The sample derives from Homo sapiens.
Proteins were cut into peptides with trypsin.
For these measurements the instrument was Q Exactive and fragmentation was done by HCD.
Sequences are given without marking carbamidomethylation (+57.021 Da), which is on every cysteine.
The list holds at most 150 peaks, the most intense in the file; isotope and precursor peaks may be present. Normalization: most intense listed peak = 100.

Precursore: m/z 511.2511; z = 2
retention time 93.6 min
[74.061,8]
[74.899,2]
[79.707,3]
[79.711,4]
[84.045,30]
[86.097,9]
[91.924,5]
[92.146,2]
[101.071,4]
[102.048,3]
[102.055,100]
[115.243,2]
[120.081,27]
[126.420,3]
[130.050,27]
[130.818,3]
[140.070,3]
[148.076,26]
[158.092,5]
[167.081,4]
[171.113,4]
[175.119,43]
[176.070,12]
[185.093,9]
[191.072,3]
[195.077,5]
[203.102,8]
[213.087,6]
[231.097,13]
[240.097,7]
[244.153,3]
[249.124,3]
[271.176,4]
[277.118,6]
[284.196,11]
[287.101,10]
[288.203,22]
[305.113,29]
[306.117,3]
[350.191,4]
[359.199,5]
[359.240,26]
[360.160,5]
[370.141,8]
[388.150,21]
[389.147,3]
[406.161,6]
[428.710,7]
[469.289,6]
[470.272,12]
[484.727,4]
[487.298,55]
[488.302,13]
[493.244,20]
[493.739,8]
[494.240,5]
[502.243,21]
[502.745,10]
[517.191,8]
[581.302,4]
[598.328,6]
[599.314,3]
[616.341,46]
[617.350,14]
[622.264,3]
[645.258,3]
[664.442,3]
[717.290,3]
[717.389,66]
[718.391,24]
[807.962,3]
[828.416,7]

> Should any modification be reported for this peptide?
Yes. Mods: formylation on the N-terminus.

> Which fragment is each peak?
ion	m/z
y(1) +R	175.119
y(2) +L	288.203
y(3) +A	359.240
y(4) +Q	487.298
y(4)++	244.153
y(5) +E	616.341
y(6) +T	717.389
y(6)++	359.199
b(1) +[+27.9949]-F	176.070
b(2) +E	305.113
b(3) +T	406.161
y(1)-NH3	158.092
y(2)-NH3	271.176
y(4)-H2O	469.289
y(4)-NH3	470.272
y(5)-H2O	598.328
y(5)-NH3	599.314
y(6)-H2O++	350.191
y(7)-H2O	828.416
b(2)-H2O	287.101
b(3)-H2O	388.150
b(4)-H2O	517.191
a(1)	148.076
a(2)	277.118
parent-H2O++	502.243
internal-ET-CO	203.102
internal-ET-H2O	213.087
internal-ET	231.097
T immonium	74.061
E-H2O immonium	84.045
L/I immonium	86.097
Q immonium	101.071
E immonium	102.055
F immonium	120.081
b(2) M+1	306.117
y(4) M+1	488.302
parent-H2O++ M+1	502.745
y(5) M+1	617.350
y(6) M+1	718.391

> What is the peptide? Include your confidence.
{"[+27.9949]-FETEQALR": "fairly confident, 90%"}

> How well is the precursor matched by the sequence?
Compared with the calculated m/z (511.2511), the error amounts to 0.0 ppm.

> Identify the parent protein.
Keratin, type I cytoskeletal 17 (KRT17, Q04695), residues 173 to 180; the same sequence is also encoded elsewhere (other genes: 1).